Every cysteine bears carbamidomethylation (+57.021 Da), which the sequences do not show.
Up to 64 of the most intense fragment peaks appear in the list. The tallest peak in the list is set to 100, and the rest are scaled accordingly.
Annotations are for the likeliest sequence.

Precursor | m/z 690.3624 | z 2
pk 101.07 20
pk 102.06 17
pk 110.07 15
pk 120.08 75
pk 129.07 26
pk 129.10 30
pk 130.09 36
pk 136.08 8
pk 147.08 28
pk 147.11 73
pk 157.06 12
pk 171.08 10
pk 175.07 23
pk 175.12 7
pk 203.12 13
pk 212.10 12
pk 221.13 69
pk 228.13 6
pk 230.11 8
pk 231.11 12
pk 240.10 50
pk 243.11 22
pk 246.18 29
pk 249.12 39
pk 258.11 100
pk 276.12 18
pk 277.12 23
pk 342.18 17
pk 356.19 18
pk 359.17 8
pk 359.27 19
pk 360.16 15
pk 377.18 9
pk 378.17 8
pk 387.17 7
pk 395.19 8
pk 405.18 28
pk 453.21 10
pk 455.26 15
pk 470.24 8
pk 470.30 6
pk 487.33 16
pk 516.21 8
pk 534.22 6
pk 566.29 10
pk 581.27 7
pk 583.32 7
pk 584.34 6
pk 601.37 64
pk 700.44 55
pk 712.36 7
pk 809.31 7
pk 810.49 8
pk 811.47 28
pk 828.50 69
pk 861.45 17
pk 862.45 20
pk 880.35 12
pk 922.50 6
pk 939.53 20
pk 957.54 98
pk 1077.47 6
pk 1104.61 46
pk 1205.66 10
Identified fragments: 258.11: b3-H2O, 957.54: y8, 120.08: immonium F, 147.11: y1, 221.13: int. TF-CO, 828.50: y7, 601.37: y5, 700.44: y6, 1104.61: y9, 249.12: int. TF, 130.09: y1-NH3, 129.10: y1-H2O, 246.18: y2, 811.47: y7-NH3, 405.18: b4-H2O, 147.08: a2, 175.07: b2, 277.12: int. FE, 243.11: int. NQ, 939.53: y8-H2O, 101.07: immonium Q, 359.27: y3, 356.19: int. NQL, 276.12: b3, 102.06: immonium E, 342.18: int. QVN, 487.33: y4, 455.26: int. VNQL, 360.16: int. TFE-H2O, 231.11: int. TF-H2O, 157.06: b2-H2O, 1205.66: y10, 470.24: int. QVNQ, 378.17: int. TFE, 534.22: b5-H2O, 228.13: int. QV, 470.30: y4-NH3, 584.34: y5-NH3
Possible identities:
1. SSTFEQVNQLVK 99%
Modifications: none; Chemical formula: C60H98N16O21; Monoisotopic mass: 1378.7092 Da; Error: +0.7 ppm; Intensity explained: 80%; Bonds covered: 10 of 11; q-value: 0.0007; From protein: Vitamin D-binding protein (Gc, P21614); Species: Mus musculus; Neutral mass: 1378.710 Da; Specificity: one end was not made by the enzyme; Order not fixed by the main ion series: none

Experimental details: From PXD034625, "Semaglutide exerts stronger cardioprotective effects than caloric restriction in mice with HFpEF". Derived from Mus musculus. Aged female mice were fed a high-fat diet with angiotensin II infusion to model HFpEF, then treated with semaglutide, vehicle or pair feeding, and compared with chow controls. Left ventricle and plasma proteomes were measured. The peptides result from digestion with trypsin. How were the ions fragmented? By HCD.